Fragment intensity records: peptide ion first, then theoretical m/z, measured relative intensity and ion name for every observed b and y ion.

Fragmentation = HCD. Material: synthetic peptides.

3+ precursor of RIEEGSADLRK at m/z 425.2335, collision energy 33
147.113   14 "y1"
200.121   1 "b3++"
208.653   25 "y3++"
264.642   5 "b4++"
266.166   15 "y4++"
270.192   35 "b2"
293.153   3 "b5++"
301.685   30 "y5++"
303.214   10 "y2"
336.669   3 "b6++"
345.201   22 "y6++"
373.711   12 "y7++"
399.235   82 "b3"
416.298   100 "y3"
528.278   55 "b4"
531.325   96 "y4"
564.294   6 "b10++"
585.299   88 "b5"
602.362   52 "y5"
672.331   39 "b6"
689.394   20 "y6"
743.368   3 "b7"
746.416   17 "y7"
858.395   12 "b8"
875.458   2 "y8"

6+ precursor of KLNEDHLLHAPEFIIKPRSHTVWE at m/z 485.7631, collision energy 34
148.060   100 "y1"
242.186   8 "b2"
334.140   12 "y2"
356.229   1 "b3"
367.533   14 "b9+++"
369.182   16 "b6++"
391.212   3 "b10+++"
425.725   12 "b7++"
466.577   7 "b12+++"
482.267   10 "b8++"
485.272   3 "b4"
515.600   3 "b13+++"
550.796   24 "b9++"
553.295   2 "b14+++"
580.314   1 "y14+++"
586.315   18 "b10++"
600.299   7 "b5"
683.385   2 "y11++"
699.362   10 "b12++"
737.358   8 "b6"
772.896   11 "b13++"
792.769   3 "b20+++"
821.441   3 "y13++"
829.438   7 "b14++"
850.442   4 "b7"
885.981   1 "b15++"
963.526   9 "b8"

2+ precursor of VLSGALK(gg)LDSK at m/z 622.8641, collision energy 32
147.113   23 "y1"
213.160   24 "b2"
234.145   12 "y2"
428.250   7 "b5"
462.256   10 "y4"
516.788   9 "y9++"
573.330   6 "y10++"
704.394   25 "y5"
817.478   22 "y6"
888.515   13 "y7"
945.536   30 "y8"
1032.568   100 "y9"
1145.652   9 "y10"

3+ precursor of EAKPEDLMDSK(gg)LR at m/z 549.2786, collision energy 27
175.119   11 "y1"
288.203   14 "y2"
309.190   7 "y4++"
366.704   9 "y5++"
432.224   10 "y6++"
488.766   3 "y7++"
530.341   13 "y3"
617.373   37 "y4"
659.327   10 "y10++"
670.304   23 "b6"
723.375   5 "y11++"
732.400   100 "y5"
783.388   34 "b7"
863.440   28 "y6"
914.429   5 "b8"
1029.456   3 "b9"

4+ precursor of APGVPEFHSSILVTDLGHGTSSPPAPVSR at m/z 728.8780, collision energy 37
169.097   46 "b2"
175.119   22 "y1"
226.119   70 "b3"
229.640   5 "y4++"
262.151   9 "y2"
313.685   5 "y6++"
325.187   33 "b4"
361.219   4 "y3"
362.211   18 "y7++"
458.272   46 "y4"
505.241   5 "b10++"
529.309   15 "y5"
596.807   28 "y12++"
625.318   7 "y13++"
626.362   56 "y6"
681.860   13 "y14++"
698.351   6 "b7"
723.415   100 "y7"
739.373   11 "y15++"
775.896   2 "b15++"
789.897   12 "y16++"
810.447   32 "y8"
839.431   9 "y17++"
851.431   4 "b26+++"
863.442   12 "y25+++"
895.973   9 "y18++"
896.464   11 "y26+++"
897.479   35 "y9"
913.464   2 "b28+++"
915.472   6 "y27+++"
952.515   6 "y19++"
996.031   6 "y20++"
998.527   27 "y10"
1039.547   18 "y21++"
1052.029   5 "b21++"
1055.548   78 "y11"
1095.545   2 "b22++"
1108.077   6 "y22++"
1122.558   2 "b11"
1181.611   3 "y23++"
1192.607   13 "y12"
1249.628   22 "y13"
1362.712   6 "y14"
1477.739   6 "y15"
1578.787   9 "y16"
1677.855   3 "y17"

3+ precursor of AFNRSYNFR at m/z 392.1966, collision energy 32
175.119   35 "y1"
219.113   4 "b2"
322.187   12 "y2"
421.717   7 "y6++"
427.201   1 "b7++"
436.230   15 "y3"
478.738   100 "y7++"
489.257   2 "b4"
552.273   75 "y8++"
576.289   2 "b5"
599.294   9 "y4"
686.326   21 "y5"

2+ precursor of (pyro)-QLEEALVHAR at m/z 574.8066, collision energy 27
175.119   14 "y1"
225.123   13 "b2"
246.156   30 "y2"
298.187   4 "y5++"
333.706   18 "y6++"
354.166   33 "b3"
383.215   100 "y3"
398.227   23 "y7++"
462.749   19 "y8++"
482.283   82 "y4"
483.209   45 "b4"
519.291   2 "y9++"
554.246   84 "b5"
595.367   62 "y5"
666.405   48 "y6"
766.398   7 "b7"
795.447   19 "y7"
903.457   10 "b8"
924.490   2 "y8"
974.494   5 "b9"

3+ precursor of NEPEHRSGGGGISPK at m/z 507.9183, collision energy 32
147.113   3 "y1"
244.093   10 "b2"
244.166   18 "y2"
331.198   5 "y3"
458.254   3 "y10++"
526.783   21 "y11++"
591.305   9 "y12++"
639.831   100 "y13++"
672.367   1 "y8"
704.352   2 "y14++"
759.400   2 "y9"

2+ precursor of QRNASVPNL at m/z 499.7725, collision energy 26
132.102   2 "y1"
246.145   5 "y2"
328.677   1 "b6++"
343.198   71 "y3"
377.204   3 "b7++"
434.225   2 "b8++"
442.266   2 "y4"
557.279   6 "b5"
656.347   100 "b6"
867.443   4 "b8"

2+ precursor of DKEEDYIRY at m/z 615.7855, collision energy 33
182.081   5 "y1"
244.129   19 "b2"
338.182   10 "y2"
373.172   18 "b3"
451.266   10 "y3"
502.214   6 "b4"
525.249   8 "b8++"
558.272   18 "y8++"
614.330   37 "y4"
617.241   5 "b5"
729.357   31 "y5"
780.305   2 "b6"
858.399   62 "y6"
987.442   100 "y7"